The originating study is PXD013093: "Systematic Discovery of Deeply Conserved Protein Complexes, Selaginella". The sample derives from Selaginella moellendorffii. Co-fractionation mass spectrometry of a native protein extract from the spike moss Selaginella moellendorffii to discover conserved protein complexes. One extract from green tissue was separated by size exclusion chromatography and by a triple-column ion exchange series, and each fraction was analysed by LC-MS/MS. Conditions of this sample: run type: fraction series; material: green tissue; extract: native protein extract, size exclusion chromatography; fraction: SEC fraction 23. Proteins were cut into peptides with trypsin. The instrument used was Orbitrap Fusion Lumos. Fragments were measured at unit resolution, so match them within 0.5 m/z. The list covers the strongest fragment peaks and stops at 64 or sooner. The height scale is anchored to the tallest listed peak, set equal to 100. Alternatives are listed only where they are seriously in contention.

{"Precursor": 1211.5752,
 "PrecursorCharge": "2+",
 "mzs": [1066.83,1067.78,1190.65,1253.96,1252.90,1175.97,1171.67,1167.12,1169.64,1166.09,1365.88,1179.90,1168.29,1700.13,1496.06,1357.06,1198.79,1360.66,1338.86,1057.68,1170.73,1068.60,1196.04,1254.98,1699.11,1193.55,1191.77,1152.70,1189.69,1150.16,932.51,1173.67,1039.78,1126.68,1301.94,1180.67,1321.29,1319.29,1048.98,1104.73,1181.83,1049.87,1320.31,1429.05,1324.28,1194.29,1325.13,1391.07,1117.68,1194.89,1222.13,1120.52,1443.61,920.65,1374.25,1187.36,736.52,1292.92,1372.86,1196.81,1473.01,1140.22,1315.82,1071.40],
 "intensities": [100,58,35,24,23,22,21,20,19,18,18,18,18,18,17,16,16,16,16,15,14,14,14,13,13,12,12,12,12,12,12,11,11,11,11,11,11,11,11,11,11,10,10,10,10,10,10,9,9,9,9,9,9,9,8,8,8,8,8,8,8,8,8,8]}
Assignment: TGYTGEDGFEISVPSEHGVELAK
Estimated probability: 90%
Mods: none
Molecular formula: C106H160N26O39
Calculated monoisotopic mass: 2421.1336 Da
Error: +0.9 ppm
Matched intensity: 27%
Backbone bonds with an ion: 4 of 22
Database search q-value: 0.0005
Taxon: Selaginella moellendorffii
Residues whose order the peaks leave open: T1-D7, G8-E10, S12-V13, P14-K23
Ion assignments:
m/z 1057.68: b10
m/z 1066.83: y10
m/z 1067.78: y10 13C
m/z 1152.70: b11-H2O
m/z 1252.90: y12
m/z 1338.86: b13-H2O
m/z 1365.88: y13
m/z 1699.11: y16